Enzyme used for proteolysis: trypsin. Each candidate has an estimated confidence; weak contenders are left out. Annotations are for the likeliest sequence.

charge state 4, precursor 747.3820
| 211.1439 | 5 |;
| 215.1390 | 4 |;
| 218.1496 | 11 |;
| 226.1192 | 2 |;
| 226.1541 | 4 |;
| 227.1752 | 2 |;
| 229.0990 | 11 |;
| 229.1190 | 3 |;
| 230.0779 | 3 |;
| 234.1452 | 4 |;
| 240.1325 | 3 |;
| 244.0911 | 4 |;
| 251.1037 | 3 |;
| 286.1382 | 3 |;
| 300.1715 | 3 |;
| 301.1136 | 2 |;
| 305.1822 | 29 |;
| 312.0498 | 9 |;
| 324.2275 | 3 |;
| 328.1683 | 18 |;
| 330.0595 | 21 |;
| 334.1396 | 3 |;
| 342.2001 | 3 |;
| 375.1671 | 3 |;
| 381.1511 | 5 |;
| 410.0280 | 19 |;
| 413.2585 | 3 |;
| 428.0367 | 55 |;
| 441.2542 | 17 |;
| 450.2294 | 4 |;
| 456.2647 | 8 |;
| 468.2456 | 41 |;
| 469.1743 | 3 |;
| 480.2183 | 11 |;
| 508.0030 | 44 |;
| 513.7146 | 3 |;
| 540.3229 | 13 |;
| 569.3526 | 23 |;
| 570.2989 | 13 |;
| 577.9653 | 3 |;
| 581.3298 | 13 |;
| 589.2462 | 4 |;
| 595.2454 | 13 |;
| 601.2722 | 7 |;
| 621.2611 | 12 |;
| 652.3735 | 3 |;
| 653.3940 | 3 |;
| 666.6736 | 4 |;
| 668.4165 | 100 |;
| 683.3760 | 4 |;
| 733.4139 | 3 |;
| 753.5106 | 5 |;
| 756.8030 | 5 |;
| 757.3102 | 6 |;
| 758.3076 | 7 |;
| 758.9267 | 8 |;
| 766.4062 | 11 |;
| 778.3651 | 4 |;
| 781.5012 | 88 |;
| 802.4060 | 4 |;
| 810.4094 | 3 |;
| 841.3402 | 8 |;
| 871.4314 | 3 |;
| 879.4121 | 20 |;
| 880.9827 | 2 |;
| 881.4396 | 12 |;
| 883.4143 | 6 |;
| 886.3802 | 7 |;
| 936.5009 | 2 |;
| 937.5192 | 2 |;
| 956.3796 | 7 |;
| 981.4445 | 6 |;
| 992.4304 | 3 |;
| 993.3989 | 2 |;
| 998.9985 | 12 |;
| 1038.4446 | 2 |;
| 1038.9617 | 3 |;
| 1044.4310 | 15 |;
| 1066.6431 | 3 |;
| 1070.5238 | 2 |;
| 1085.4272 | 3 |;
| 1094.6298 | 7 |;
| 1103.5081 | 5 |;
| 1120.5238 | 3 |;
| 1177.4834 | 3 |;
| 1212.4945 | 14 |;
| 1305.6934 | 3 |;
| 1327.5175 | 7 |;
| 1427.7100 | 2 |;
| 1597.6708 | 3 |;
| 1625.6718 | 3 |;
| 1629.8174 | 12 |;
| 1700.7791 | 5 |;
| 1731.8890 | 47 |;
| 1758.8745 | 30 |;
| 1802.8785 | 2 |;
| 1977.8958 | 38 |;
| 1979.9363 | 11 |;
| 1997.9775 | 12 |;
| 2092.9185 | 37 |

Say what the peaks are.
218.15 -> y2 +AK, 305.18 -> y3 +S, 468.25 -> y4 +Y, 581.33 -> y5 +I, 652.37 -> y6 +A, 766.41 -> y7 +N, 881.44 -> y8 +D, 1700.78 -> y14, 879.41 -> y15(2+) +G, 1977.90 -> y17 +GY, 2092.92 -> y18 +D, 1103.51 -> y19(2+) +L, 226.15 -> b2 +KP, 456.26 -> b4 +MV, 569.35 -> b5 +L, 668.42 -> b6 +V, 781.50 -> b7 +I, 1066.64 -> b10 +LDG, 450.23 -> y4-18, 1120.52 -> y10-17, 1038.44 -> y18-17(2+), 753.51 -> a7, 227.18 -> internal IL, 229.10 -> internal PM, 229.12 -> internal LD, 230.08 -> internal DN, 244.09 -> internal DQ, 251.10 -> internal YS, 286.14 -> internal LDG, 301.11 -> internal DNA, 328.17 -> internal PMV, 342.20 -> internal ILD, 441.25 -> internal PMVL, 540.32 -> internal PMVLV

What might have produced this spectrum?
KPMVLVILDGYGYREDQQDNAIYSAK
Probability: 0.99